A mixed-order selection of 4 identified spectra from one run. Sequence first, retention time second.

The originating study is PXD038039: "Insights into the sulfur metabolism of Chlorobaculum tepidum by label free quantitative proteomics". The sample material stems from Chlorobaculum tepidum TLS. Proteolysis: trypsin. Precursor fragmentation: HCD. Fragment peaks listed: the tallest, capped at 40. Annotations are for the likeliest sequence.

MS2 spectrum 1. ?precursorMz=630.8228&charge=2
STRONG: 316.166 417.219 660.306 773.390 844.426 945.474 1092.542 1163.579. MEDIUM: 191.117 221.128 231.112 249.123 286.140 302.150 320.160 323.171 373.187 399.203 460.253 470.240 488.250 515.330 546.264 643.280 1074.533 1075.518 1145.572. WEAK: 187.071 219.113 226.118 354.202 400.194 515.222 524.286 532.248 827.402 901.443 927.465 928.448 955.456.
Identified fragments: y5 = 546.264 | y6 +N = 660.306 | y7 +L = 773.390 | y9 +TA = 945.474 | y10 +F = 1092.542 | y11 +A = 1163.579 | b3 +PAF = 316.166 | b5 +TA = 488.250 | b8 +LNE = 844.426 | b9 +G = 901.443 | y4-NH3 = 400.194 | y6-NH3 = 643.280 | y9-H2O = 927.465 | y9-NH3 = 928.448 | y10-H2O = 1074.533 | y10-NH3 = 1075.518 | y11-H2O = 1145.572 | b4-H2O = 399.203 | b5-H2O = 470.240 | a5 = 460.253 | internal EG = 187.071 | internal AF-CO = 191.117 | internal AF = 219.113 | internal FT-CO = 221.128 | internal FT-H2O = 231.112 | internal FT = 249.123 | internal AFT-H2O = 302.150 | internal AFT = 320.160
Interpretation: PAFTALNEGGQR
Posterior probability: 99%
Recorded at 181.9 min

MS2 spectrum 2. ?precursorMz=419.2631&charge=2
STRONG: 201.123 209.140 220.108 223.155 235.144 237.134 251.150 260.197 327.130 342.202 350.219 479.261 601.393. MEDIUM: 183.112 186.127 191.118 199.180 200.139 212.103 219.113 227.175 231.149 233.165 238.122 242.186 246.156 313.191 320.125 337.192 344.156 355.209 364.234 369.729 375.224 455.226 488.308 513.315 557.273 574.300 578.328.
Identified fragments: y2 +LK = 260.197 | y3 +D = 375.224 | y4 +I = 488.308 | y5 +I = 601.393 | y6^2 +H = 369.729 | b2 +VH = 237.134 | b3 +I = 350.219 | b5 +ID = 578.328 | y2-H2O = 242.186 | a2 = 209.140 | internal IID = 342.202 | internal HII = 364.234 | internal HIID = 479.261
Interpretation: VHIIDLK
Posterior probability: 98%
Recorded at 95.8 min

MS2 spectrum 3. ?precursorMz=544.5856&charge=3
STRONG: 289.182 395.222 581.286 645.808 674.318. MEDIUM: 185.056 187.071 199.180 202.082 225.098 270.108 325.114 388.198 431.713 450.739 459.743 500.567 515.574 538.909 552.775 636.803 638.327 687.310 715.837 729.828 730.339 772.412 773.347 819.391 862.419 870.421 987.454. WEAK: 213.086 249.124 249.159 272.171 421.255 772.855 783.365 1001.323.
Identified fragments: y3 +FVR = 421.255 | y4^2 +R = 289.182 | y6^2 +PD = 395.222 | y7^2 +E = 459.743 | y9^2 +GE = 552.775 | y10^2 +G = 581.286 | y11^2 +E = 645.808 | y12^2 +G = 674.318 | y13^2 +T[Dehydrated] = 715.837 | y14^2 +N = 772.855 | y14^3 = 515.574 | b2 +SN = 202.082 | y6-NH3 = 772.412 | y7-H2O^2 = 450.739 | y11-H2O^2 = 636.803 | b2-NH3 = 185.056 | b4-NH3 = 325.114 | parent-NH3^3 = 538.909 | internal GE = 187.071 | internal PD = 213.086 | internal T[Dehydrated]GE = 270.108
Interpretation: SNT[Dehydrated]GEGGEEPDRFVR
Posterior probability: 90%
Recorded at 57.2 min

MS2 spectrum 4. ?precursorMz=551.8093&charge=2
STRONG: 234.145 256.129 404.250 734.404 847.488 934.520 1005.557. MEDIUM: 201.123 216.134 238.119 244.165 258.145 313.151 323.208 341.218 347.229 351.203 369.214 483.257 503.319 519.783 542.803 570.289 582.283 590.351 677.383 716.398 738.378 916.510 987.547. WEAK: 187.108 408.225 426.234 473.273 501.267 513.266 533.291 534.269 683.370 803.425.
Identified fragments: y2 +SK = 234.145 | y3 +I = 347.229 | y4 +G = 404.250 | y5 +V = 503.319 | y6 +S = 590.351 | y7 +S = 677.383 | y8 +G = 734.404 | y9 +L = 847.488 | y10 +S = 934.520 | y11 +A = 1005.557 | b3 +PAS = 256.129 | b4 +L = 369.214 | b5 +G = 426.234 | b6 +S = 513.266 | y2-H2O = 216.134 | y8-H2O = 716.398 | y10-H2O = 916.510 | y11-H2O = 987.547 | b3-H2O = 238.119 | b4-H2O = 351.203 | b5-H2O = 408.225 | b7-H2O = 582.283 | b9-H2O = 738.378 | a4 = 341.218 | parent-H2O^2 = 542.803 | internal SV = 187.108 | internal SL = 201.123 | internal SLG = 258.145
Interpretation: PASLGSSVGISK
Posterior probability: 99%
Recorded at 70.9 min